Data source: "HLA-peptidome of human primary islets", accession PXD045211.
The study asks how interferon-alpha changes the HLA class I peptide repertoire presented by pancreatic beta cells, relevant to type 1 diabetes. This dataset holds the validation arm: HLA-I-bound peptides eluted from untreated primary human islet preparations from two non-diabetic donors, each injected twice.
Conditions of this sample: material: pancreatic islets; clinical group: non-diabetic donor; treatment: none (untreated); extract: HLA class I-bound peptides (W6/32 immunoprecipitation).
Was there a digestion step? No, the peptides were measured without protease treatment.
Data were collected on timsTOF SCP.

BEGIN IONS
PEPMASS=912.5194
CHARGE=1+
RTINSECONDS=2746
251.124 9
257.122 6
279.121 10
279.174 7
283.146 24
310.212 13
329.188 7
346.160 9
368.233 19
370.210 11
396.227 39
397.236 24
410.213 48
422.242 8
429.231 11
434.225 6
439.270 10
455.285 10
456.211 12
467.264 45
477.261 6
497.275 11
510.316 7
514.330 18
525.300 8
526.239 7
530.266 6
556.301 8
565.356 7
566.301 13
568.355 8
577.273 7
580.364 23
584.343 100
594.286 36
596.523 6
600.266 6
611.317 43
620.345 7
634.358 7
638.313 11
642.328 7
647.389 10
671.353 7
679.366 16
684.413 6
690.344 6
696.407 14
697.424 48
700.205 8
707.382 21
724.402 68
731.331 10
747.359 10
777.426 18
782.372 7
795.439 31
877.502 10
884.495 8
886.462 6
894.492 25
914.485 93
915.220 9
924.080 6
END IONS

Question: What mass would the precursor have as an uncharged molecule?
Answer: 911.512 Da, the result of (m/z minus 1.00728) times 1.

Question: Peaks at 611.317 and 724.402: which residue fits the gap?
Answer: Observed 113.085, residue mass 113.084, matched to leucine or isoleucine (L/I).

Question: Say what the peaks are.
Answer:
ion	m/z
y6+	584.34
y7+ +L	697.42
b5+	497.28
b6+ +N	611.32
b7+ +I	724.40
b8+ +A	795.44
b6-NH3+	594.29
b7-NH3+	707.38
b8-H2O+	777.43
a7+	696.41
int PAN	283.15
int ANIA	370.21
int LPAN	396.23
int PANIA	467.26

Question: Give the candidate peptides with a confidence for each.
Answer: SQLPANIAV
Match probability: 0.99

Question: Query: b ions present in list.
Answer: b5, b6, b7 and b8.

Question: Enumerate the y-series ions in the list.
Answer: y6 and y7.

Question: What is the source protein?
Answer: DNA excision repair protein ERCC-6-like 2 (ERCC6L2, Q5T890), residues 1152 to 1160.